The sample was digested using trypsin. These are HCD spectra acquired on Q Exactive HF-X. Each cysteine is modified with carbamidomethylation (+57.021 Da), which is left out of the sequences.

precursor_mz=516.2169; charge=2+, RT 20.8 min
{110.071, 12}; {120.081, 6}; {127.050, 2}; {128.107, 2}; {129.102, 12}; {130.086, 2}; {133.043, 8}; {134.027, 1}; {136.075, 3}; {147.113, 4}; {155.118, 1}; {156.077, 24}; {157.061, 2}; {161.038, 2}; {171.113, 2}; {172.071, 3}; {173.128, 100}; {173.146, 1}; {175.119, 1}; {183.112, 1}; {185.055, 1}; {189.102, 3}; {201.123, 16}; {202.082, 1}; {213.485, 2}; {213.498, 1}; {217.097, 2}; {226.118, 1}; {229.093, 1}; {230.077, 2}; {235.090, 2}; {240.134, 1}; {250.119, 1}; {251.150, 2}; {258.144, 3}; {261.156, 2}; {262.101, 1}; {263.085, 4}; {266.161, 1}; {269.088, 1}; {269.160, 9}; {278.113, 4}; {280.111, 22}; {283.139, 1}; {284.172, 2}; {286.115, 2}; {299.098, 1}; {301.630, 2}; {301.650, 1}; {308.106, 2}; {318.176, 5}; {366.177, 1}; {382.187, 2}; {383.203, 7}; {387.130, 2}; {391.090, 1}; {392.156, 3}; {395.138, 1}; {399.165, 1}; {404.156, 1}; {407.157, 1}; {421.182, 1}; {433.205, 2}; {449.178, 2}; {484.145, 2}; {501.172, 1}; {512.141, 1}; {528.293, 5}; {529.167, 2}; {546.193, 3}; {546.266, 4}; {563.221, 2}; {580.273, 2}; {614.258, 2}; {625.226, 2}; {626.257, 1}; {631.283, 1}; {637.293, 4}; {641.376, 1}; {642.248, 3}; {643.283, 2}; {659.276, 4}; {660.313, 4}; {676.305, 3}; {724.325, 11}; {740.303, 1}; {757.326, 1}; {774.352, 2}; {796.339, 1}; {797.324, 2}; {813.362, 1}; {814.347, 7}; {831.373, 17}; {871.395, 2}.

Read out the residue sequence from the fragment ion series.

The precursor has m/z 516.2169 and charge 2+, which gives a neutral mass of 1030.419 Da.

y series | from C-terminus | start H2O + H+ (19.018):
y1 147.113: +128.095 = K
y2 261.156: +114.043 = N
y3 318.176: +57.020 = G
y4 433.205: +115.029 = D
y5 580.273: +147.068 = F
y6 637.293: +57.020 = G
y7 724.325: +87.032 = S
y8 871.395: +147.070 = F
Remaining mass between the last y ion and MH+: 160.03 = C(+57.02)

From a start of one proton (1.007), the b ions read from the N-terminal end:
b2 308.106: +307.099 = a gap, perhaps C(+57.02) + F
b3 395.138: +87.032 = S

The spectrum matches CFSGFDGNK, whose calculated mass is 1030.418 Da.

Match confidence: very high, 99%
Fragment matches:
120.08 → imm. F
129.10 → y1-H2O
130.09 → y1-NH3
133.04 → a1
147.11 → y1
261.16 → y2
280.11 → a2
308.11 → b2
318.18 → y3
395.14 → b3
433.21 → y4
580.27 → y5
637.29 → y6
724.33 → y7
871.40 → y8